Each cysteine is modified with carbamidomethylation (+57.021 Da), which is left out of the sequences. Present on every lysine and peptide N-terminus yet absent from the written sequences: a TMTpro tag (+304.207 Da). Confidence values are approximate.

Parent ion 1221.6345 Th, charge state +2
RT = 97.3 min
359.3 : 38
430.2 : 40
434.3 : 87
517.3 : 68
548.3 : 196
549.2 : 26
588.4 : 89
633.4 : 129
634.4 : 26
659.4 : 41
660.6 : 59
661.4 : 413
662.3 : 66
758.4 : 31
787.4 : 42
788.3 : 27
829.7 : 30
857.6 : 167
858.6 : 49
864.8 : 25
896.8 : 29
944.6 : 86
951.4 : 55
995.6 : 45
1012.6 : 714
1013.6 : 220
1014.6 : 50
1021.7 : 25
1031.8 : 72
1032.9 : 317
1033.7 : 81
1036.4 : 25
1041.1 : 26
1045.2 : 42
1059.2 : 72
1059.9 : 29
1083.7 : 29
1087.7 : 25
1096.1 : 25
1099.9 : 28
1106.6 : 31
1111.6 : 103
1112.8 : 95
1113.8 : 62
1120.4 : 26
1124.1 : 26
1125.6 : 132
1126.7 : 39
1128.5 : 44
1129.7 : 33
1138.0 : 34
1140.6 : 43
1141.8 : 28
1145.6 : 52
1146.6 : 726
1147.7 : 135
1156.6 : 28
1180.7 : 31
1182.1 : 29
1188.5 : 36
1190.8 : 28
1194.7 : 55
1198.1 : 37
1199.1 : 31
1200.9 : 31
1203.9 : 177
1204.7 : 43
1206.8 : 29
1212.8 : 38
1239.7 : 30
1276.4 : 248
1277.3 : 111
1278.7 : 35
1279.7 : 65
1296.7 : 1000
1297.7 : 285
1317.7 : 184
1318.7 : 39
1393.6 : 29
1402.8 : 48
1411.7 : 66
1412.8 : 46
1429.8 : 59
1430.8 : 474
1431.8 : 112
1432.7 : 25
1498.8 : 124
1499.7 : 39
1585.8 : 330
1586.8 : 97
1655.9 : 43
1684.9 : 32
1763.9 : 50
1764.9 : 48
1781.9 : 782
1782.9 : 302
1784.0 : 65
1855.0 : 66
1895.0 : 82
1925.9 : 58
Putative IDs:
- ENLPVSSDGNLPQQAASAPSR | 99%
Calculated monoisotopic mass: 2441.2471 Da; Mass error: +3.0 ppm; Cleavages seen: 17 of 20; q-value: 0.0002; Source protein: Apoptosis-stimulating of p53 protein 2 (TP53BP2, Q13625); Protein's organism: Homo sapiens; Residues whose order the peaks leave open: P12-Q13, P19-R21
Fragment ions: y3+ (359.3), y4+ (430.2), b1+ (434.3), y5+ (517.3), b2+ (548.3), b2+ isotope (549.2), y6+ (588.4), a3+ (633.4), y7+ (659.4), b3+ (661.4), b3+ isotope (662.3), b4+ (758.4), y8+ (787.4), y8+ isotope (788.3), b5+ (857.6), b5+ isotope (858.6), b6+ (944.6), y10-NH3+ (995.6), y10+ (1012.6), y11+ (1125.6), y11+ isotope (1126.7), b8+ (1146.6), b8+ isotope (1147.7), precursor-H2O++ (1212.8), y12+ (1239.7), y13-H2O+ (1278.7), y13-NH3+ (1279.7), y13+ (1296.7), y13+ isotope (1297.7), b10+ (1317.7), b10+ isotope (1318.7), y14-H2O+ (1393.6), a11+ (1402.8), y14+ (1411.7), b11+ (1430.8), b11+ isotope (1431.8), y15+ (1498.8), y15+ isotope (1499.7), y16+ (1585.8), y16+ isotope (1586.8), b13+ (1655.9), y17+ (1684.9), y18-H2O+ (1763.9), y18+ (1781.9), y18+ isotope (1782.9), b14+ (1784.0), b15+ (1855.0), y19+ (1895.0), b16+ (1925.9)

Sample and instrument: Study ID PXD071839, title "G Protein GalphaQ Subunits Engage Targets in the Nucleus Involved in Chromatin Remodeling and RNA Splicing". Origin (species): Homo sapiens. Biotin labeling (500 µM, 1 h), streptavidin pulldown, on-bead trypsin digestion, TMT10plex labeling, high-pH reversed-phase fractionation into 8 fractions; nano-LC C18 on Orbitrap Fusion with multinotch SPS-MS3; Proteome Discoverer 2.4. Recorded for this sample: strain: HEK293A; material: cells; extract: streptavidin pulldown of biotinylated proteins; multiplexed conditions: Galphaq(Q209L)-TurboID, Galphaq(wild type)-TurboID, TurboID-CaaX control. For digestion, trypsin was used. Recorded with CID fragmentation (instrument: Orbitrap Fusion). Fragments were measured at unit resolution, so match them within 0.5 m/z.